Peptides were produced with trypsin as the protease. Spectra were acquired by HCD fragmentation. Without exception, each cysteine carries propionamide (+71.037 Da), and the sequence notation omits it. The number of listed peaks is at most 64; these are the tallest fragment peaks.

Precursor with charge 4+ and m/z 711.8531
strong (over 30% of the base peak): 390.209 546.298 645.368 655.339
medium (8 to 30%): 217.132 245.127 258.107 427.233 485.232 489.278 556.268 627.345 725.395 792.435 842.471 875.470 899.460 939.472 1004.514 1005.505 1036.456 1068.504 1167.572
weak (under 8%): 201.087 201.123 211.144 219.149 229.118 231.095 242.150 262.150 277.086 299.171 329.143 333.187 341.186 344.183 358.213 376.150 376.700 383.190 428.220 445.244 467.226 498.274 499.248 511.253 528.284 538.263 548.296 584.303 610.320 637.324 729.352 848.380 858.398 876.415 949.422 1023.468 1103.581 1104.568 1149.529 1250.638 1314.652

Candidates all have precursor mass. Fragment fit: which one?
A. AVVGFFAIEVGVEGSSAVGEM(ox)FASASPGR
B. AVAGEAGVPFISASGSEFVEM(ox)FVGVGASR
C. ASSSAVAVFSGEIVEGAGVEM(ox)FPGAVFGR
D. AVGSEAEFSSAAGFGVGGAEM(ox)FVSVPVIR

Answer: B
Compare the matched b and y ions: 0 for A, 17 for B, 1 for C and 1 for D.

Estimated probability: 99%
What each peak is: {"y2 +SR": 262.150, "y3 +A": 333.187, "y4 +G": 390.209, "y5 +V": 489.278, "y6 +G": 546.298, "y7 +V": 645.368, "y8 +F": 792.435, "y9 +M(ox)": 939.472, "y10 +E": 1068.504, "y11 +V": 1167.572, "b3 +AVA": 242.150, "b4 +G": 299.171, "b6 +EA": 499.248, "b7 +G": 556.268, "b8 +V": 655.339, "b10 +PF": 899.460, "b15": 1314.652, "y2-NH3": 245.127, "y6-H2O": 528.284, "y9-CH4SO": 875.470, "y10-CH4SO": 1004.514, "y11-CH4SO": 1103.581, "b7-H2O": 538.263, "b8-H2O": 637.324, "a8": 627.345, "int(EA)": 201.087, "int(IS)": 201.123, "int(VE)": 229.118, "int(AGE)": 258.107, "int(EM(ox))": 277.086, "int(AGEA)": 329.143, "int(PFI)": 358.213, "int(VEM(ox))": 376.150, "int(PFIS)": 445.244}